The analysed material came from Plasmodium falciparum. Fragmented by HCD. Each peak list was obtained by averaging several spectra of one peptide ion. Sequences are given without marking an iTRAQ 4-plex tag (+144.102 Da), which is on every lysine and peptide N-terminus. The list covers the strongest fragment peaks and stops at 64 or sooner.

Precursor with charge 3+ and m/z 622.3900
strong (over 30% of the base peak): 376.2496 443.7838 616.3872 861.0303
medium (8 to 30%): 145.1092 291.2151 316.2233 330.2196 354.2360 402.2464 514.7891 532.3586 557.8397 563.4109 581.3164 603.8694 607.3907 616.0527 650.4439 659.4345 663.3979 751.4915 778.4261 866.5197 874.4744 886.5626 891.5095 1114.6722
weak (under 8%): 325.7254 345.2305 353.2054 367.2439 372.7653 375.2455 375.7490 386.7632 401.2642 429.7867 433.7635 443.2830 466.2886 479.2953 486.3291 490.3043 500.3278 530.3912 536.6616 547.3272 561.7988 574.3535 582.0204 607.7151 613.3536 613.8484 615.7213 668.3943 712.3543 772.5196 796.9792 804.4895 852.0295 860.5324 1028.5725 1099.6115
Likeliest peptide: LKELNIDTSKK (very strong, 99%)
Chemical formula: C72[13C]12H149N19[15N]4O23
Calculated monoisotopic mass: 1864.1481 Da
Share of listed intensity explained: 56%
Order not fixed by the main ion series: none
Peak identities: whole tag at 145.1092 | y1 at 291.2151 | y3²⁺ at 325.7254 | b3²⁺ at 330.2196 | y4-H2O²⁺ at 367.2439 | y4²⁺ at 376.2496 | b4²⁺ at 386.7632 | internal KE at 402.2464 | y5²⁺ at 433.7635 | b5²⁺ at 443.7838 | y6²⁺ at 490.3043 | b6²⁺ at 500.3278 | b2 at 530.3912 | y10³⁺ at 536.6616 | y7²⁺ at 547.3272 | b7²⁺ at 557.8397 | y2 at 563.4109 | y8²⁺ at 603.8694 | prec-H2O³⁺ at 616.3872 | y3 at 650.4439 | b3 at 659.4345 | y9²⁺ at 668.3943 | y4 at 751.4915 | b4 at 772.5196 | y10²⁺ at 804.4895 | y5 at 866.5197 | b5 at 886.5626 | b7 at 1114.6722